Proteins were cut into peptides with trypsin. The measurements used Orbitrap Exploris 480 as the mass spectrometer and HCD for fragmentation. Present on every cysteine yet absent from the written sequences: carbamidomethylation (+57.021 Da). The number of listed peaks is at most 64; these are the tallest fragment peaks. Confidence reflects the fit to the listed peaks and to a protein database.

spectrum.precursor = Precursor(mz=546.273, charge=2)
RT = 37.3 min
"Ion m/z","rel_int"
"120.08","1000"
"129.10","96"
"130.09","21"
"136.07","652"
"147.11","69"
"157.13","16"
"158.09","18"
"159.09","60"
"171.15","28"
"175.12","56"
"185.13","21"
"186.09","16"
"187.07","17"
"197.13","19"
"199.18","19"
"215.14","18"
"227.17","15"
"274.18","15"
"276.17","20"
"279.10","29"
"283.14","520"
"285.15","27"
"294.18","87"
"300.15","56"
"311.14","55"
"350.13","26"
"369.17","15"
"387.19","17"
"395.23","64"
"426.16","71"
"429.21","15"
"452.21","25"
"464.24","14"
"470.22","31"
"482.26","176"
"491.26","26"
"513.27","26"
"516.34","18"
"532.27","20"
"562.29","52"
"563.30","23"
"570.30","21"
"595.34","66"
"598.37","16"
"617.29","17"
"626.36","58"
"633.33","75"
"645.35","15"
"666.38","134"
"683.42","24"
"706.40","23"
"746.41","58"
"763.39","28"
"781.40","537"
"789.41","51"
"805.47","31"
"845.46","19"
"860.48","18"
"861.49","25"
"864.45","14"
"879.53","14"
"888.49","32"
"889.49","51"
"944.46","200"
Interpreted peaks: 147.11 is y1 +K; 294.18 is y2 +F; 395.23 is y3 +T; 482.26 is y4 +S; 595.34 is y5 +I; 666.38 is y6 +A; 781.40 is y7 +D; 944.46 is y8 +Y; 311.14 is b2 +FY; 426.16 is b3 +D; 129.10 is y1-H2O; 130.09 is y1-NH3; 276.17 is y2-H2O; 464.24 is y4-H2O; 763.39 is y7-H2O; 283.14 is a2; 157.13 is internal AI-CO; 185.13 is internal AI; 187.07 is internal DA; 279.10 is internal YD; 300.15 is internal DAI; 350.13 is internal YDA; 387.19 is internal DAIS; 120.08 is imm(F); 136.07 is imm(Y)
Candidate: FYDAISTFK (0.99)
Elemental formula: C53H74N10O15
Theoretical neutral mass: 1090.5335 Da